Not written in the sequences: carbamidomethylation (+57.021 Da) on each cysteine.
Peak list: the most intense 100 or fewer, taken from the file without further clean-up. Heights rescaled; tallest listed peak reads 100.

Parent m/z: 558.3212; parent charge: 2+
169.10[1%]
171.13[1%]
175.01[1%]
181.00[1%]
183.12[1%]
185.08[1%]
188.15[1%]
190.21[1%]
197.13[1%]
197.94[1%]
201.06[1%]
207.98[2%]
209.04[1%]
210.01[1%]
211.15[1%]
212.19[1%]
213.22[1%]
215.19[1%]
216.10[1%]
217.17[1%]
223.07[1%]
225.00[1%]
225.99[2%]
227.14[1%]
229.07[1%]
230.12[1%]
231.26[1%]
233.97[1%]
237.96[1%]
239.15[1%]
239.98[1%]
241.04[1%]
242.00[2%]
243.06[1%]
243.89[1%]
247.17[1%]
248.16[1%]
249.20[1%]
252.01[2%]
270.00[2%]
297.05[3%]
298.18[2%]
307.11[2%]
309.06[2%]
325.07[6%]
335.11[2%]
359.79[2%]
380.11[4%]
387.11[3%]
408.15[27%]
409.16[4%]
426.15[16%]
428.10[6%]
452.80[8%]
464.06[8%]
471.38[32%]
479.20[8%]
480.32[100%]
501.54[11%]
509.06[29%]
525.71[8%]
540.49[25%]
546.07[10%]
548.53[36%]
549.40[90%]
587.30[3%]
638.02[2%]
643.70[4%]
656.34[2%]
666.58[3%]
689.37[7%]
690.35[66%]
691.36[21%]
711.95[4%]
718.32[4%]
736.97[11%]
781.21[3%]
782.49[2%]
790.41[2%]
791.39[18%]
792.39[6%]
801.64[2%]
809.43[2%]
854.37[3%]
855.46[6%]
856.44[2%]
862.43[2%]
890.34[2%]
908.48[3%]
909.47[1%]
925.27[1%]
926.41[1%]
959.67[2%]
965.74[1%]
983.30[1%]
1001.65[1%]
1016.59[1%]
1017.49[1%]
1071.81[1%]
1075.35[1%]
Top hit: VGPATPSAQVGK(+4) [near certain, 99%]
PTMs: a SILAC label on K12 | Formula: C48H78[2H]4N14O16 | Theoretical neutral mass: 1114.6284 Da | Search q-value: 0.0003 | Protein: Treacle protein (TCOF1, Q13428) | Location: 529-540 | Measured neutral mass: 1114.628 Da | Residues the ladder does not order: P6-V10, G11-K12
Annotation:
* 207.98 = y2
* 690.35 = y7
* 791.39 = y8
* 862.43 = y9
* 480.32 = y10 2+
* 509.06 = y11 2+
* 325.07 = b4
* 426.15 = b5
* 908.48 = b10
* 471.38 = y10-H2O 2+
* 408.15 = b5-H2O
* 549.40 = precursor-H2O 2+
* 409.16 = b5-H2O iso1
* 691.36 = y7 iso1
* 909.47 = b10 iso1

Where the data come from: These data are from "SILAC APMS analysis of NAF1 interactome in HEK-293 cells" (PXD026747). The sample under study is from Homo sapiens. Experimental condition: strain: Flp-In T-REx 293; material: cells; time: 3 h induction. Digestion: trypsin. The mass spectrometer used for acquisition was LTQ Orbitrap Elite. Low-resolution MS/MS; allow 0.5 m/z on fragment masses.